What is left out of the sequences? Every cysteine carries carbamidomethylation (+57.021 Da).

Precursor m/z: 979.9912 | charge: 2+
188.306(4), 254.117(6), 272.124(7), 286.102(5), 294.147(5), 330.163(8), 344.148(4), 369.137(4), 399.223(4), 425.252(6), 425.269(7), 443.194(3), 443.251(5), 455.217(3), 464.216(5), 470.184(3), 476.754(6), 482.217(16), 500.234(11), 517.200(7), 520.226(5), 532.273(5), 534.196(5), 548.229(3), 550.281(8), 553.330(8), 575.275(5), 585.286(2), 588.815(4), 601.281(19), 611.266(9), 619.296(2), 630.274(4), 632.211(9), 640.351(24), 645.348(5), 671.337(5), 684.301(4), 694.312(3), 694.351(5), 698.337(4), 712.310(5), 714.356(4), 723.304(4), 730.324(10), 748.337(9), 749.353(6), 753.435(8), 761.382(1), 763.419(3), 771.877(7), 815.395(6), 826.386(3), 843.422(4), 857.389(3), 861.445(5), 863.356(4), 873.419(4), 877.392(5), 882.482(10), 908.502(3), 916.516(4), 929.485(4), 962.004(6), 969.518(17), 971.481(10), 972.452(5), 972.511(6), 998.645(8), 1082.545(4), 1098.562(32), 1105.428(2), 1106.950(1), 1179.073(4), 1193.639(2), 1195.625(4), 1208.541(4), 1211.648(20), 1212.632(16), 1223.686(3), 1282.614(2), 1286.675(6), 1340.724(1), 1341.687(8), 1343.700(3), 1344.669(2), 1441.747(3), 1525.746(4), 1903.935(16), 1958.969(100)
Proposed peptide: TLDSTTELESELSQLHR, 0.99
Formula: C81H135N23O33
Theoretical neutral mass: 1957.9593 Da
Backbone bonds with an ion: 12 of 16
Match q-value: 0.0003
Taxon: Mus musculus
Measured neutral mass: 1957.968 Da
Residues the ladder does not order: T1-D3, L15-R17
What each peak is: 425.269 -> y3, 553.330 -> y4, 640.351 -> y5, 753.435 -> y6, 882.482 -> y7, 969.518 -> y8, 1098.562 -> y9, 1211.648 -> y10, 1441.747 -> y12, 771.877 -> y13++, 815.395 -> y14++, 330.163 -> b3, 619.296 -> b6, 748.337 -> b7, 476.754 -> y8-NH3++, 1193.639 -> y10-H2O, 1525.746 -> y13-NH3, 500.234 -> b5-H2O, 601.281 -> b6-H2O, 730.324 -> b7-H2O, 843.422 -> b8-H2O, 972.452 -> b9-H2O, 971.481 -> p-NH3++, 1958.969 -> p

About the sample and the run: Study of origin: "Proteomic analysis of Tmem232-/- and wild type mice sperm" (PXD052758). Taxonomy: Mus musculus. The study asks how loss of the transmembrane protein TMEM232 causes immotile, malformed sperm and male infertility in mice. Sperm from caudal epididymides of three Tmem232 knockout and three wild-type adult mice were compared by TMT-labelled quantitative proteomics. Experimental condition: material: sperm from caudal epididymis; time: 8 weeks old; multiplexed genotypes: Tmem232 knockout and wild type. Peptides were generated by digestion with trypsin. For these measurements the instrument was timsTOF Pro. Note that fragments of known charge are reported as if singly charged.